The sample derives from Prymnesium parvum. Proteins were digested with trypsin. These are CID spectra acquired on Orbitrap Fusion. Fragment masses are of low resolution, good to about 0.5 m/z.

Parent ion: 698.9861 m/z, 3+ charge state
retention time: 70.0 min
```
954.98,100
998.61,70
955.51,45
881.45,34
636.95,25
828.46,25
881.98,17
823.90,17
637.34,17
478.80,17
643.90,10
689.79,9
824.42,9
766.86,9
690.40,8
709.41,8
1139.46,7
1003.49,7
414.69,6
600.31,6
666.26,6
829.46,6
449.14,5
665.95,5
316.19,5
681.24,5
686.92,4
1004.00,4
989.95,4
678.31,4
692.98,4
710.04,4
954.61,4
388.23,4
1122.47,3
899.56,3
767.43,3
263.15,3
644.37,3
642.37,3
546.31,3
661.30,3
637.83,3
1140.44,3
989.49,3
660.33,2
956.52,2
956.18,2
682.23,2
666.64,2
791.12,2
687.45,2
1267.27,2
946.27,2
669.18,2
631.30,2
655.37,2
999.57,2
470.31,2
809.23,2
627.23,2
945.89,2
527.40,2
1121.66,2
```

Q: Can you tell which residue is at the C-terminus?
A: Lysine (K).

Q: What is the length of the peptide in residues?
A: Its length is 19 residues.

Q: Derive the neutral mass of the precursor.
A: 2093.936 Da, found by subtracting 1.00728 from the m/z and multiplying the difference by 3.

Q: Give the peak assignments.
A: y4 (388.23); y6 (644.37); y8 (828.46); y8 2+ (414.69); y9 2+ (478.80); y11 2+ (600.31); y12 2+ (643.90); y13 2+ (709.41); y14 2+ (766.86); y15 2+ (823.90); y16 2+ (881.45); y17 2+ (954.98); y17 3+ (636.95); y18 2+ (998.61); b4 (449.14); b6 (678.31); b10 (1139.46); b3-H2O (316.19); b6-NH3 (661.30); y8 13C (829.46); b10 13C (1140.44)

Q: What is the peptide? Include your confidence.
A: VSFDNDMSGWKPSQQPGSK (prob. 99%)

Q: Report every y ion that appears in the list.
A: y4, y6, y8, y9, y11, y12, y13, y14, y15, y16, y17 and y18.

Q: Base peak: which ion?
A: It is y17 2+ at m/z 954.98: the last 17 residues (FDNDMSGWKPSQQPGSK), charge 2+.